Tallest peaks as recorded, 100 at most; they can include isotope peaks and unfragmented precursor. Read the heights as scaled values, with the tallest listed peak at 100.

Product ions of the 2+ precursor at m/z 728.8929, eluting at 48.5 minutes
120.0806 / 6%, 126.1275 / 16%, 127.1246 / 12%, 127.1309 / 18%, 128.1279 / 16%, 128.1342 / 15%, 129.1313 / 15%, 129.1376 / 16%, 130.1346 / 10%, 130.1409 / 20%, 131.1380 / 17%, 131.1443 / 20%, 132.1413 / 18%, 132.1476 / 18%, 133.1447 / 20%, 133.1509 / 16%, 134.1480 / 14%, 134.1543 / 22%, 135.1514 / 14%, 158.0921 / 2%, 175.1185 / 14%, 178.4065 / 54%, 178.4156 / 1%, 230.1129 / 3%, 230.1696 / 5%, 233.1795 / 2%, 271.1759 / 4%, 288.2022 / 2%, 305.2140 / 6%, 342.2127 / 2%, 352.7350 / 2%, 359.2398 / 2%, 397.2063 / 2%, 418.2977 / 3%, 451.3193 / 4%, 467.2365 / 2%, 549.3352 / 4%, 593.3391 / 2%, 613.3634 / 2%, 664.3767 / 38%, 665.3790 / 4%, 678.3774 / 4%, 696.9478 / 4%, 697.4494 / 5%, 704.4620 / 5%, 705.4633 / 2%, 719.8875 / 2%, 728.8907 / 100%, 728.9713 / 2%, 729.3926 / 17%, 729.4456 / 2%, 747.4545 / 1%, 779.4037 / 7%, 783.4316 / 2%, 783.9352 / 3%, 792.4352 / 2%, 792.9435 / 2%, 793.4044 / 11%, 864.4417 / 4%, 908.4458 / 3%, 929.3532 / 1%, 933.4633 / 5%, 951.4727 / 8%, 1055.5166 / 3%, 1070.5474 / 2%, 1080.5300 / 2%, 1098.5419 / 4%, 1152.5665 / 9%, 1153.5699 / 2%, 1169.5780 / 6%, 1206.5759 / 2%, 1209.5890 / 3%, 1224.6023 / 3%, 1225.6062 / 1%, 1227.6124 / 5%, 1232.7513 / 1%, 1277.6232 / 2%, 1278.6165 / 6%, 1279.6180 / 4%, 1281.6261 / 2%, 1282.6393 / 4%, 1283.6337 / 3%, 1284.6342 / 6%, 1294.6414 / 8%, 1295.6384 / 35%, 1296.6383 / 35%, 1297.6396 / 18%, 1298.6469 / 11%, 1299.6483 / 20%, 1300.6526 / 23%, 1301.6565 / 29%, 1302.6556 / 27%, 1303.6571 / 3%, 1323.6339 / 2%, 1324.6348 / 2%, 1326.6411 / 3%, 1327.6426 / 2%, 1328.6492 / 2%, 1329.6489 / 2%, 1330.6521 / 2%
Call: (tmtpro)-PFEDASFALR
Posterior probability: 0.99
Formula: C61[13C]7H102N14[15N]2O19 | Calculated mass: 1455.7683 Da | Precursor error: +2.0 ppm | Share of listed intensity explained: 59% | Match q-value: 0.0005 | Measured neutral mass: 1455.771 Da | Order not fixed by the main ion series: none
Matched peaks:
120.0806 → F immonium
126.1275 → reporter ion
127.1246 → reporter ion
127.1309 → reporter ion
128.1279 → reporter ion
128.1342 → reporter ion
129.1313 → reporter ion
129.1376 → reporter ion
130.1346 → reporter ion
130.1409 → reporter ion
131.1380 → reporter ion
131.1443 → reporter ion
132.1413 → reporter ion
132.1476 → reporter ion
133.1447 → reporter ion
133.1509 → reporter ion
134.1480 → reporter ion
134.1543 → reporter ion
135.1514 → reporter ion
158.0921 → y1-NH3
175.1185 → y1
271.1759 → y2-NH3
288.2022 → y2
305.2140 → whole tag
342.2127 → y3-NH3
359.2398 → y3
549.3352 → b2
593.3391 → y5
664.3767 → y6
665.3790 → y6 M+1
678.3774 → b3
719.8875 → precursor-H2O^2+
728.8907 → precursor^2+
729.3926 → precursor^2+ M+1
779.4037 → y7
793.4044 → b4
864.4417 → b5
908.4458 → y8
933.4633 → b6-H2O
951.4727 → b6
1055.5166 → y9
1070.5474 → a7
1080.5300 → b7-H2O
1098.5419 → b7
1169.5780 → b8

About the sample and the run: The sample material stems from Homo sapiens. Proteins were cut into peptides with trypsin. These are HCD spectra acquired on Orbitrap Fusion Lumos.